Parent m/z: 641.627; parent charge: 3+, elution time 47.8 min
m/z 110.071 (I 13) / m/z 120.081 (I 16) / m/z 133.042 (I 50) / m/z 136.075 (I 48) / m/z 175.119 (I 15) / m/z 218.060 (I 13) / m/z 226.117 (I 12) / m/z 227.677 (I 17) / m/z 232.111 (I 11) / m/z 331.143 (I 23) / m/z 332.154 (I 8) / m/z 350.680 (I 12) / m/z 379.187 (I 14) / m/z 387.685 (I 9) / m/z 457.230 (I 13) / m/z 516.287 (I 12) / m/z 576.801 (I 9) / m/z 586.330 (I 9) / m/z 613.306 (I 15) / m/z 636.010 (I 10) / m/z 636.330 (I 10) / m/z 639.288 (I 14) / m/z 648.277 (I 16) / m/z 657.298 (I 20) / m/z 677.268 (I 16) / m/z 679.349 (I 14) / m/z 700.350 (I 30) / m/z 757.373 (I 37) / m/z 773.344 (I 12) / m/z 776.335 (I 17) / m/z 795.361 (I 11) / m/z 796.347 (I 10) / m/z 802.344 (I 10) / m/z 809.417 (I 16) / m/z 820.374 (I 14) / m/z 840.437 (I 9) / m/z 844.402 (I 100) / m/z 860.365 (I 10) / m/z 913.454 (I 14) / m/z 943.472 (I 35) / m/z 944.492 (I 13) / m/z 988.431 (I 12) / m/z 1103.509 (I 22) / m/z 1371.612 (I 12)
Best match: C(cam)GLPQTYC(cam)VSGPNQWR (confident)
Modifications: carbamidomethylation on C1 and carbamidomethylation on C8
Share of listed intensity explained: 58%
Cleavages seen: 9 of 15
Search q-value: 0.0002
Observed mass: 1921.859 Da
Fragment ions: y1 +R 175.119, y5 700.350, y5²⁺ 350.680, y6 +G 757.373, y6²⁺ 379.187, y7 +S 844.402, y8 +V 943.472, y9 +C(cam) 1103.509, b2 +C(cam)G 218.060, b3 +L 331.143, b6 +PQT 657.298, b7 +Y 820.374, b6-H2O 639.288, b7-H2O 802.344, a1 133.042, int(PQ) 226.117, Imm-Y 136.075

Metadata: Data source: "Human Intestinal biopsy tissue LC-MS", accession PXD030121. The sample originates from Homo sapiens. Sample details: material: colon biopsy tissue; clinical group: severe ulcerative colitis; treatment: none (no infliximab history). Enzyme used for proteolysis: trypsin. Run on Orbitrap Exploris 480, fragmented with HCD.